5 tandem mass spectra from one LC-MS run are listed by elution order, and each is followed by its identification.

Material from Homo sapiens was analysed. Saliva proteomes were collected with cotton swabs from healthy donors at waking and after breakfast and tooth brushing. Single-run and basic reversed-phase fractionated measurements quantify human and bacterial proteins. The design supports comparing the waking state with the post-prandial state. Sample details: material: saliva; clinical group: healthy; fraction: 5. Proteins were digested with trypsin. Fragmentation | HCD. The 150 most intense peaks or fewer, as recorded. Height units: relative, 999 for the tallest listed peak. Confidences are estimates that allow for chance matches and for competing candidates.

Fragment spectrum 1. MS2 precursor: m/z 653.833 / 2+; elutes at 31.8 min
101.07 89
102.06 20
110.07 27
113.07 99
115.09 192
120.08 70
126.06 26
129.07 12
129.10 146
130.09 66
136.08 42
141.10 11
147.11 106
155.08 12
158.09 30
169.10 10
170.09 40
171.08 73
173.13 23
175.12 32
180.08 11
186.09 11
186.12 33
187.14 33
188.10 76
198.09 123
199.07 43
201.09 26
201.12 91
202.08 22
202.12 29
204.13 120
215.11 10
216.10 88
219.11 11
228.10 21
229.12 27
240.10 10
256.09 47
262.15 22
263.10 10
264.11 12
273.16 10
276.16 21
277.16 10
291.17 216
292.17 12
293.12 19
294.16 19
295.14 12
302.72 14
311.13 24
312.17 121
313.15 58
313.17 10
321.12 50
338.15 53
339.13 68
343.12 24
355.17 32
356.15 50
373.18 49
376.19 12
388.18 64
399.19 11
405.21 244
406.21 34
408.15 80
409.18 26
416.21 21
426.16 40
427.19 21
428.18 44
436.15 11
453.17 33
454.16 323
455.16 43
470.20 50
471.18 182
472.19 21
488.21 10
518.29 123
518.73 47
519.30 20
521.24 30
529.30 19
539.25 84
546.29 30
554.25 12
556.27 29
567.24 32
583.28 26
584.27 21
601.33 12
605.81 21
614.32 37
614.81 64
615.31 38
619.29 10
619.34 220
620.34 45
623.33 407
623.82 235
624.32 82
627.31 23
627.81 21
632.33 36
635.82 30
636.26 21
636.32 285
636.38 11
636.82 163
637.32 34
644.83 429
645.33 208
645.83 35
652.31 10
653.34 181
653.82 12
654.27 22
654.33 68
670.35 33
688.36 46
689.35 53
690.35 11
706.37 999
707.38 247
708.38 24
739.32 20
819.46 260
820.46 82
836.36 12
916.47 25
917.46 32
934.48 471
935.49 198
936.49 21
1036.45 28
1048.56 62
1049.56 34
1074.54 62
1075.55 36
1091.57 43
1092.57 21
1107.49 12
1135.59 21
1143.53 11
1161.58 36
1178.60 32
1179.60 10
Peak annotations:
147.11 → y1
204.13 → y2
291.17 → y3
405.21 → y4
518.29 → y5
619.34 → y6
706.37 → y7
819.46 → y8
934.48 → y9
1091.57 → y10
546.29 → y10^2
1178.60 → y11
216.10 → b2
373.18 → b3
488.21 → b4
129.10 → y1-H2O
130.09 → y1-NH3
186.12 → y2-H2O
273.16 → y3-H2O
388.18 → y4-NH3
601.33 → y6-H2O
688.36 → y7-H2O
689.35 → y7-NH3
916.47 → y9-H2O
917.46 → y9-NH3
1074.54 → y10-NH3
1161.58 → y11-NH3
198.09 → b2-H2O
199.07 → b2-NH3
355.17 → b3-H2O
356.15 → b3-NH3
470.20 → b4-H2O
471.18 → b4-NH3
583.28 → b5-H2O
584.27 → b5-NH3
1143.53 → b11-NH3
101.07 → a1
188.10 → a2
644.83 → parent-H2O^2
173.13 → internal IS-CO
201.12 → internal IS
202.08 → internal NS
229.12 → internal DI
416.21 → internal STLN
292.17 → y3 isotope
406.21 → y4 isotope
472.19 → b4-NH3 isotope
519.30 → y5 isotope
620.34 → y6 isotope
645.33 → parent-H2O^2 isotope
645.83 → parent-H2O^2 2nd isotope
690.35 → y7-NH3 isotope
707.38 → y7 isotope
708.38 → y7 2nd isotope
820.46 → y8 isotope
935.49 → y9 isotope
936.49 → y9 2nd isotope
1075.55 → y10-NH3 isotope
1092.57 → y10 isotope
1179.60 → y11 isotope
Leading candidate: QSR[+0.9840]DISTLNSGK (confidence 99%)
PTMs: citrullination on R3 | Precursor neutral mass: 1305.651 Da | Order not shown by the fragments: none

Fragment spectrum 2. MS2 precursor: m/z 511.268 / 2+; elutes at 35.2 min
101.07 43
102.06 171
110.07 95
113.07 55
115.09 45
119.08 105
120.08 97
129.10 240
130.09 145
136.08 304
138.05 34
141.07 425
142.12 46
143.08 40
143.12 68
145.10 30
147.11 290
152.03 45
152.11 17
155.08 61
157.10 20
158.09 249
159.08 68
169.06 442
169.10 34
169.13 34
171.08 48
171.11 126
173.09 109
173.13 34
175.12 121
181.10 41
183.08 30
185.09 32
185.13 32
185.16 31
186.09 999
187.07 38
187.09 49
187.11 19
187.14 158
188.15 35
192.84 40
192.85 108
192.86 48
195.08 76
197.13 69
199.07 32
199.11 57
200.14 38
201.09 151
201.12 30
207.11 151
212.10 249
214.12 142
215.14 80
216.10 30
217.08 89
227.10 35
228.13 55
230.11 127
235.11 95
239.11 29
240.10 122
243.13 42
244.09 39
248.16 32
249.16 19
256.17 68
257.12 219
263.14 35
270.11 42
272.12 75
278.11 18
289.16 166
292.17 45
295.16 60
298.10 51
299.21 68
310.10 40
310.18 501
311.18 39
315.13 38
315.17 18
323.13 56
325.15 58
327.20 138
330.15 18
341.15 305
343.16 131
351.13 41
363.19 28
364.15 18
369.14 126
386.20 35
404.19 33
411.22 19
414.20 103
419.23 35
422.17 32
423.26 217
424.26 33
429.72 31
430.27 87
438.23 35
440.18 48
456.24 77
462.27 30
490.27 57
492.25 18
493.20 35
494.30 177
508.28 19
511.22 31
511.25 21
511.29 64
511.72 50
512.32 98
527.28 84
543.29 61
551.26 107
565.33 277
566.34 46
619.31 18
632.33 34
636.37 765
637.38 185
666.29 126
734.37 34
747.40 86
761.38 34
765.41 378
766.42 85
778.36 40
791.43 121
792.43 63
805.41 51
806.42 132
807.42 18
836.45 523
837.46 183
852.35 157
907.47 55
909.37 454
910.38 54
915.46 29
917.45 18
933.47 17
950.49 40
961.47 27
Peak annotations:
147.11 → y1
310.18 → y2
423.26 → y3
494.30 → y4
565.33 → y5
636.37 → y6
765.41 → y7
836.45 → y8
950.49 → y9
186.09 → b2
257.12 → b3
129.10 → y1-H2O
130.09 → y1-NH3
292.17 → y2-H2O
933.47 → y9-NH3
169.06 → b2-NH3
239.11 → b3-H2O
240.10 → b3-NH3
369.14 → b4-NH3
440.18 → b5-NH3
158.09 → a2
115.09 → internal AA-CO
143.08 → internal AA
173.09 → internal AQ[+0.9840]-CO
185.13 → internal AL
201.09 → internal AQ[+0.9840]
214.12 → internal AAA
256.17 → internal AAL
272.12 → internal AQ[+0.9840]A
315.13 → internal NAQ[+0.9840]
327.20 → internal AAAL
343.16 → internal AQ[+0.9840]AA
419.23 → internal AALY
136.08 → imm(Y)
187.09 → b2 isotope
311.18 → y2 isotope
424.26 → y3 isotope
566.34 → y5 isotope
637.38 → y6 isotope
766.42 → y7 isotope
837.46 → y8 isotope
Leading candidate: ANAQ[+0.9840]AAALYK (confidence 99%)
PTMs: deamidation on Q4 | Precursor neutral mass: 1020.521 Da | Order not shown by the fragments: none

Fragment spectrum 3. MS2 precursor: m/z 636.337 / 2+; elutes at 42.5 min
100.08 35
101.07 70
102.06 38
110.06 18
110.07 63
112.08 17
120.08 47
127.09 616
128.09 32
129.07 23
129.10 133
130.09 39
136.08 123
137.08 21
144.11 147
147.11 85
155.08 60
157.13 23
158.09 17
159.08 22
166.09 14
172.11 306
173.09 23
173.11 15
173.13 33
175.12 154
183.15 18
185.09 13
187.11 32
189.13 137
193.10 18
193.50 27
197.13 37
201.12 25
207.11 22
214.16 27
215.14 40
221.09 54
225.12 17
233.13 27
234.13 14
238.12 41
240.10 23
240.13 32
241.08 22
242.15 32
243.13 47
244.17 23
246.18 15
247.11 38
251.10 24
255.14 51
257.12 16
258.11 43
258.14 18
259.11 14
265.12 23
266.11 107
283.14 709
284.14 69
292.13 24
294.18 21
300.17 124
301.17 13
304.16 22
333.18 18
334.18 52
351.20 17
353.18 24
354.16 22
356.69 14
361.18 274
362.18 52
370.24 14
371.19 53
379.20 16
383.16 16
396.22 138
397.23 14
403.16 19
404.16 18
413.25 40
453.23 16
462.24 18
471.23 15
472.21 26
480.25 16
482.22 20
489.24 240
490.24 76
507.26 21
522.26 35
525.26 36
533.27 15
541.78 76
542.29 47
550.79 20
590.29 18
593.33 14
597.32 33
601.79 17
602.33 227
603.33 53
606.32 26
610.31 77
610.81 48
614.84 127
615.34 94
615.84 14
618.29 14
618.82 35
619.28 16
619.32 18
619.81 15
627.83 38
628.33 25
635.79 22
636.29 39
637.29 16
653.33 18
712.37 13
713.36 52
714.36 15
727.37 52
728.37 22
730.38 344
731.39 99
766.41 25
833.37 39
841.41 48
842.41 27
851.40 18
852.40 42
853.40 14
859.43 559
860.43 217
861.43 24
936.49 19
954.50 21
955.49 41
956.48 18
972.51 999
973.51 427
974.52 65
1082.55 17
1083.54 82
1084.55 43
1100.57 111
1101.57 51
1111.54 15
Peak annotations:
175.12 → y1
304.16 → y2
361.18 → y3
489.24 → y4
602.33 → y5
730.38 → y6
859.43 → y7
972.51 → y8
1100.57 → y9
550.79 → y9^2
172.11 → b1
300.17 → b2
413.25 → b3
158.09 → y1-NH3
471.23 → y4-H2O
472.21 → y4-NH3
712.37 → y6-H2O
713.36 → y6-NH3
356.69 → y6-H2O^2
841.41 → y7-H2O
842.41 → y7-NH3
954.50 → y8-H2O
955.49 → y8-NH3
1082.55 → y9-H2O
1083.54 → y9-NH3
541.78 → y9-H2O^2
283.14 → b2-NH3
396.22 → b3-NH3
525.26 → b4-NH3
653.33 → b5-NH3
766.41 → b6-NH3
144.11 → a1
627.83 → parent-NH3^2
214.16 → internal QL-CO
215.14 → internal LE-CO
225.12 → internal LE-H2O
240.10 → internal EQ-H2O
242.15 → internal QL
243.13 → internal LE
258.11 → internal EQ
353.18 → internal QLE-H2O
371.19 → internal QLE
101.07 → imm(Q)
102.06 → imm(E)
173.11 → b1 isotope
259.11 → internal EQ isotope
284.14 → b2-NH3 isotope
301.17 → b2 isotope
397.23 → b3-NH3 isotope
542.29 → y9-H2O^2 isotope
603.33 → y5 isotope
628.33 → parent-NH3^2 isotope
714.36 → y6-NH3 isotope
731.39 → y6 isotope
860.43 → y7 isotope
861.43 → y7 2nd isotope
973.51 → y8 isotope
974.52 → y8 2nd isotope
1084.55 → y9-NH3 isotope
1101.57 → y9 isotope
Leading candidate: [+43.0058]-KQLEQLQGER (confidence 99%)
PTMs: carbamylation on the N-terminus | Precursor neutral mass: 1270.659 Da | Order not shown by the fragments: none

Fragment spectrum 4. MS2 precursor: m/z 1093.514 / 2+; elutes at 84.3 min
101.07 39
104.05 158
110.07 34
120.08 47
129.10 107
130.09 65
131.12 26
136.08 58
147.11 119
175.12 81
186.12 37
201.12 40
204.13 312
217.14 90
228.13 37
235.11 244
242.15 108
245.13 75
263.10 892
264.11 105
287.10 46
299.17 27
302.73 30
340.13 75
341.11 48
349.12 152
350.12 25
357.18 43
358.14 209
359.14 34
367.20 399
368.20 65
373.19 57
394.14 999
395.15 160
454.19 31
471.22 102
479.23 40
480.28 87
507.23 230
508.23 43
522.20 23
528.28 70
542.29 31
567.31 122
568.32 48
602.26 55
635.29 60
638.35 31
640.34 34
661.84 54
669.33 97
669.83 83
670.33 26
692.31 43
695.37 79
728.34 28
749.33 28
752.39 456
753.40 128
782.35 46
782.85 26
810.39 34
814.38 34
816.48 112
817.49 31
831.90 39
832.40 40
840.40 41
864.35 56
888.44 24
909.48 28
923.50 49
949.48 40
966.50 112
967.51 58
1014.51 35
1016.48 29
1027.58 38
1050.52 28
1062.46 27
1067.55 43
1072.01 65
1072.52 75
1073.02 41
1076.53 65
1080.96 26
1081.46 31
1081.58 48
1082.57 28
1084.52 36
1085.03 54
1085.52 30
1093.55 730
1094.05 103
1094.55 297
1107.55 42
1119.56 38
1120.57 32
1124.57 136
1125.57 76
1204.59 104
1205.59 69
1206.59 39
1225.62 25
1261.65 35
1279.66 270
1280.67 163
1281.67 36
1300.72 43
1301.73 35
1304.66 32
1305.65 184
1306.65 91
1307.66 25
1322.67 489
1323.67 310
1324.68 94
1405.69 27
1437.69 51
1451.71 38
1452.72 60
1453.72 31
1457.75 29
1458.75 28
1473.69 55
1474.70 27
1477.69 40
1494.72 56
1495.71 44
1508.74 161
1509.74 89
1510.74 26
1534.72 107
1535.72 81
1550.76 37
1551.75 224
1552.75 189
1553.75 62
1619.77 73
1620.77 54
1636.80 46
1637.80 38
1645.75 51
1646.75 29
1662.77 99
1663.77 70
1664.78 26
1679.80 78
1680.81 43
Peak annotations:
147.11 → y1
204.13 → y2
367.20 → y3
480.28 → y4
567.31 → y5
638.35 → y6
695.37 → y7
752.39 → y8
909.48 → y9
966.50 → y10
1067.55 → y11
1124.57 → y12
1225.62 → y13
1322.67 → y14
661.84 → y14^2
1437.69 → y15
1494.72 → y16
1551.75 → y17
1679.80 → y18
840.40 → y18^2
263.10 → b2
394.14 → b3
507.23 → b4
635.29 → b5
692.31 → b6
749.33 → b7
864.35 → b8
1062.46 → b10
129.10 → y1-H2O
130.09 → y1-NH3
186.12 → y2-H2O
949.48 → y10-NH3
1050.52 → y11-NH3
1107.55 → y12-NH3
1304.66 → y14-H2O
1305.65 → y14-NH3
1477.69 → y16-NH3
1534.72 → y17-NH3
1662.77 → y18-NH3
831.90 → y18-NH3^2
888.44 → y19-NH3^2
235.11 → a2
479.23 → a4
1084.52 → parent-H2O^2
201.12 → internal SI
217.14 → internal MI-CO
242.15 → internal IQ
245.13 → internal MI
299.17 → internal IQG
357.18 → internal PTGT
358.14 → internal QGGD
373.19 → internal MIQ
101.07 → imm(Q)
104.05 → imm(M)
120.08 → imm(F)
136.08 → imm(Y)
264.11 → b2 isotope
359.14 → internal QGGD isotope
368.20 → y3 isotope
395.15 → b3 isotope
508.23 → b4 isotope
568.32 → y5 isotope
753.40 → y8 isotope
832.40 → y18-NH3^2 isotope
967.51 → y10 isotope
1125.57 → y12 isotope
1306.65 → y14-NH3 isotope
1307.66 → y14-NH3 2nd isotope
1323.67 → y14 isotope
1324.68 → y14 2nd isotope
1495.71 → y16 isotope
1535.72 → y17-NH3 isotope
1552.75 → y17 isotope
1553.75 → y17 2nd isotope
1663.77 → y18-NH3 isotope
1664.78 → y18-NH3 2nd isotope
1680.81 → y18 isotope
Leading candidate: DFMIQGGDPTGTGR[+0.9840]GGASIYGK (confidence 99%)
PTMs: citrullination on R14 | Precursor neutral mass: 2185.013 Da | Order not shown by the fragments: D1-F2

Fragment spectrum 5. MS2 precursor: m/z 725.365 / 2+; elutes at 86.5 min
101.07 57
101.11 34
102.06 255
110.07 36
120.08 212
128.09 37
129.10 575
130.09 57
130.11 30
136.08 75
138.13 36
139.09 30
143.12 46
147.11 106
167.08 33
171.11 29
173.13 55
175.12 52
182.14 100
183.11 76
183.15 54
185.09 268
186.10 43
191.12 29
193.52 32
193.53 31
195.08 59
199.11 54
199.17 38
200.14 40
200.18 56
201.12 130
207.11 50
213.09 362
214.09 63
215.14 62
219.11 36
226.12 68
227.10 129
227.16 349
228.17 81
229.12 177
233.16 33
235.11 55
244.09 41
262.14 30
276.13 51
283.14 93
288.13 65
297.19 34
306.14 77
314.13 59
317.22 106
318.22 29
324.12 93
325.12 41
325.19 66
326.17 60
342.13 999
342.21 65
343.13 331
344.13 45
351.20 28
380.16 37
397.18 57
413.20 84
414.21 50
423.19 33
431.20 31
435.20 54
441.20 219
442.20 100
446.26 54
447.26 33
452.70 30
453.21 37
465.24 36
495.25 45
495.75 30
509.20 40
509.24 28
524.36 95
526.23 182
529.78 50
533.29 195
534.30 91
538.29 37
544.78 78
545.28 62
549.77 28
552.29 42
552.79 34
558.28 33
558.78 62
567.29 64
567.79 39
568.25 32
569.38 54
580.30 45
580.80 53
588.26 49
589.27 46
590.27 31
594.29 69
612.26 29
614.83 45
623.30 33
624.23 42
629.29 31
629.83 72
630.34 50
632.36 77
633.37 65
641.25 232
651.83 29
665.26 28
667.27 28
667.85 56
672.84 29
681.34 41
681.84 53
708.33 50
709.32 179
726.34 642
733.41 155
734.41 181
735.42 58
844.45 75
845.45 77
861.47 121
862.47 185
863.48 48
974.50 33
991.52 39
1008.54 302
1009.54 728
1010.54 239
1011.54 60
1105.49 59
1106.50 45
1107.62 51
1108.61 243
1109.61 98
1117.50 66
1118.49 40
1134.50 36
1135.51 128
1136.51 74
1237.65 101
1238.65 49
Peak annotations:
147.11 → y1
317.22 → y3
446.26 → y4
533.29 → y5
632.36 → y6
733.41 → y7
861.47 → y8
1008.54 → y9
213.09 → b2
342.13 → b3
441.20 → b4
588.26 → b5
129.10 → y1-H2O
130.09 → y1-NH3
844.45 → y8-NH3
195.08 → b2-H2O
324.12 → b3-H2O
423.19 → b4-H2O
185.09 → a2
314.13 → a3
413.20 → a4
326.17 → internal PEV
101.07 → imm(Q)
101.11 → imm(K)
102.06 → imm(E)
120.08 → imm(F)
130.11 → y1-H2O isotope
186.10 → a2 isotope
214.09 → b2 isotope
318.22 → y3 isotope
325.12 → b3-H2O isotope
343.13 → b3 isotope
344.13 → b3 2nd isotope
414.21 → a4 isotope
442.20 → b4 isotope
447.26 → y4 isotope
534.30 → y5 isotope
589.27 → b5 isotope
590.27 → b5 2nd isotope
633.37 → y6 isotope
734.41 → y7 isotope
735.42 → y7 2nd isotope
845.45 → y8-NH3 isotope
862.47 → y8 isotope
863.48 → y8 2nd isotope
1009.54 → y9 isotope
1010.54 → y9 2nd isotope
1011.54 → y9 3rd isotope
Leading candidate: DPEVFQTVSEGLK with an M+1 precursor (confidence 90%)
PTMs: none | Precursor neutral mass: 1448.715 Da (M+1 peak) | Order not shown by the fragments: D1-P2, G11-L12